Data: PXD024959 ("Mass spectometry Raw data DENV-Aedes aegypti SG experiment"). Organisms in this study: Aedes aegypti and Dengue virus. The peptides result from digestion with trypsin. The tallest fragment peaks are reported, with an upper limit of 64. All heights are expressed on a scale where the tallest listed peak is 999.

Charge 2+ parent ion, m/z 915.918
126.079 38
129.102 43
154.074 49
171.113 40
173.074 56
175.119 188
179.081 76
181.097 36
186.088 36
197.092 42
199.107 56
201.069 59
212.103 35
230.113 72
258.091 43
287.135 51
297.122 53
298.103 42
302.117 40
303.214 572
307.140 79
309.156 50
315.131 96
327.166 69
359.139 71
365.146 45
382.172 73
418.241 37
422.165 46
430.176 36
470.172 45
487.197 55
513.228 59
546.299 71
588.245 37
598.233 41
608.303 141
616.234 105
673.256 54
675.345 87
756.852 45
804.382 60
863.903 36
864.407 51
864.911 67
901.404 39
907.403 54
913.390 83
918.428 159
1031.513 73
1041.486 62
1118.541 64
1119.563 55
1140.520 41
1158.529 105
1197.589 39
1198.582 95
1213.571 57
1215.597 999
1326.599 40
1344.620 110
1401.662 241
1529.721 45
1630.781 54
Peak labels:
y1 +R 175.119
y2 +K 303.214
y3 +D 418.241
y4 +Q 546.299
y5 +E 675.345
y6 +E 804.382
y7 +N 918.428
y8 +L 1031.513
y9 +S 1118.541
y10 +P 1215.597
y10(2+) 608.303
y12 +GE 1401.662
y13 +Q 1529.721
y14 +T 1630.781
y15(2+) +P 864.407
b2 +CP 201.069
b3 +T 302.117
b4 +Q 430.176
b5 +G 487.197
b6 +E 616.234
y7-17 901.404
y10-18 1197.589
y13-17(2+) 756.852
b5-17 470.172
b6-18 598.233
a2 173.074
a6 588.245
prec-17(2+) 907.403
int PT-28 171.113
int PT-18 181.097
int QG 186.088
int PT 199.107
int TQ-18 212.103
int TQ 230.113
int TQG 287.135
int QGE-18 297.122
int PTQ-18 309.156
int QGE 315.131
int PTQ 327.166
int PTQGE 513.228
y15(2+) 13C 864.911
Interpretation: CPTQGEPSLNEEQDKR, 99%
Calculated mass: 1829.8214 Da
Measured neutral mass: 1829.821 Da